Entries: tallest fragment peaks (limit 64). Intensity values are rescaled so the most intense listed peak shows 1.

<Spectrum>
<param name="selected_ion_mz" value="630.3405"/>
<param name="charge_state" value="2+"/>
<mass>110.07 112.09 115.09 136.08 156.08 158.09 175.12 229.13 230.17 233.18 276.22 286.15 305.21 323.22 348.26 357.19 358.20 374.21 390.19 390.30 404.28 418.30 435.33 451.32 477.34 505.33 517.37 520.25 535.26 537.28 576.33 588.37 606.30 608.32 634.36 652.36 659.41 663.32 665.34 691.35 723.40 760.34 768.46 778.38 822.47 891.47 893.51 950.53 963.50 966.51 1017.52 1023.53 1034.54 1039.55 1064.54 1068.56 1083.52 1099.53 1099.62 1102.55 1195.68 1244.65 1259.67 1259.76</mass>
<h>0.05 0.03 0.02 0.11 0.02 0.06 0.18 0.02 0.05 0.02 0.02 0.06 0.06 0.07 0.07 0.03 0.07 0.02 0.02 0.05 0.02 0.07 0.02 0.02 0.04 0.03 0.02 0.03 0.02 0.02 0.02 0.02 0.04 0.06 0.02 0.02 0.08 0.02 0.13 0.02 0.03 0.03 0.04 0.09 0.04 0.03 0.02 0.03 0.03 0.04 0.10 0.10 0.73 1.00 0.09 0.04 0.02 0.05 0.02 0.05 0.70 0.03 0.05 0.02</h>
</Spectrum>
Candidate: [TMTpro]-LSM[Oxidation]AYAGAR (very high, 99%)
Elemental formula: C48[13C]7H91N13[15N]2O16S; Calculated monoisotopic mass: 1258.6664 Da; Precursor error: -0.0 ppm; Explained intensity: 25%; Protein match: Malate dehydrogenase, mitochondrial (MDH2, P40926); Location: 249-257; Taxon: Homo sapiens; Observed mass: 1258.666 Da; Order taken from the database: A6-A8
Peak annotations: [(175.12, "y1"), (374.21, "y4"), (537.28, "y5"), (608.32, "y6"), (418.30, "b1"), (505.33, "b2"), (652.36, "b3"), (723.40, "b4"), (158.09, "y1-NH3"), (229.13, "y2-NH3"), (286.15, "y3-NH3"), (357.19, "y4-NH3"), (520.25, "y5-NH3"), (691.35, "y7-CH4SO"), (778.38, "y8-CH4SO"), (588.37, "b3-CH4SO"), (634.36, "b3-H2O"), (659.41, "b4-CH4SO"), (822.47, "b5-CH4SO"), (893.51, "b6-CH4SO"), (950.53, "b7-CH4SO"), (390.30, "a1"), (477.34, "a2"), (1259.67, "prec"), (112.09, "imm(R-NH3)"), (136.08, "imm(Y)"), (305.21, "tag ion")]

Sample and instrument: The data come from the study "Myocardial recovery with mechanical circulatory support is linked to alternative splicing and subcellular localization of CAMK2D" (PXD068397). The sample was sourced from Homo sapiens. Proteolysis was carried out with trypsin. The instrument in this experiment was Q Exactive HF-X. Charge deconvolution was applied to those fragments whose charge was readable.